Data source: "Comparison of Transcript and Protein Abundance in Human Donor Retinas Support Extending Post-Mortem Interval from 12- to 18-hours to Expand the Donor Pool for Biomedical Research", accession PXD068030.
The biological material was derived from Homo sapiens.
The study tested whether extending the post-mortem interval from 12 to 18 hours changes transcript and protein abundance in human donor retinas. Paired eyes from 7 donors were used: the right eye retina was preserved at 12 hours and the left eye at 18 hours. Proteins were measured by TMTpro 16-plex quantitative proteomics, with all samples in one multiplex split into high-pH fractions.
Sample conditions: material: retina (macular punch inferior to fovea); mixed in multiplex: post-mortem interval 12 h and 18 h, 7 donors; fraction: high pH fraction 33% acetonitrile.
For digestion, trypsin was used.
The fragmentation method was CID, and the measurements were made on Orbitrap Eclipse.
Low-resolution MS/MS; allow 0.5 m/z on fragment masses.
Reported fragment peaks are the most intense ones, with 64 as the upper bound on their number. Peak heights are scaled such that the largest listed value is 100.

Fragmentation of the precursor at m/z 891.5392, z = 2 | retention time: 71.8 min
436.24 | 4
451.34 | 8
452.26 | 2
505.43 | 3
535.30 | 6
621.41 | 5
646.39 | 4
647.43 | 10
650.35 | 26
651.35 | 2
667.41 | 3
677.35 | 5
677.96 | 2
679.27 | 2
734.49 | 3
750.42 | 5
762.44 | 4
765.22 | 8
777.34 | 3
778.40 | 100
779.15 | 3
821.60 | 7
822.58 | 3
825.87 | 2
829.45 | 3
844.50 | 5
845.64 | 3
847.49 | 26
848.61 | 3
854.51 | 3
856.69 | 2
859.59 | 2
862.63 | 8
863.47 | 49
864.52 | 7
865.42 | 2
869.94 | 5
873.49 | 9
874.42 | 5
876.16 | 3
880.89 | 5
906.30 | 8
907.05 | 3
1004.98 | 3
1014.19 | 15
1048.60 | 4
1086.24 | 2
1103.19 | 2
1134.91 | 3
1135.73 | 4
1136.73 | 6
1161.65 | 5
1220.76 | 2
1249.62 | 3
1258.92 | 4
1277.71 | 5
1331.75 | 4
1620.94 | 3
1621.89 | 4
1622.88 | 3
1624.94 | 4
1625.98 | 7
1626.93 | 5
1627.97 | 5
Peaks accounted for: {"y1": 451.34, "y3": 621.41, "y4": 734.49, "y5": 862.63, "y8": 1220.76, "y9": 1277.71, "b7": 1048.60, "b8": 1161.65, "b10": 1331.75, "y1 iso1": 452.26}
Peptide candidates:
1. (tmtpro)-SIGPNFQLGLK(tmtpro), strong, 90%
Mods: a TMTpro tag on the N-terminus and a TMTpro tag on K11; Formula: C70[13C]14H138N16[15N]4O21; Monoisotopic mass: 1781.0697 Da; Precursor error: -3.3 ppm; Matched intensity: 10%; Protein's organism: Homo sapiens; Residues the ladder does not order: S1-I2, P4-F6, G9-L10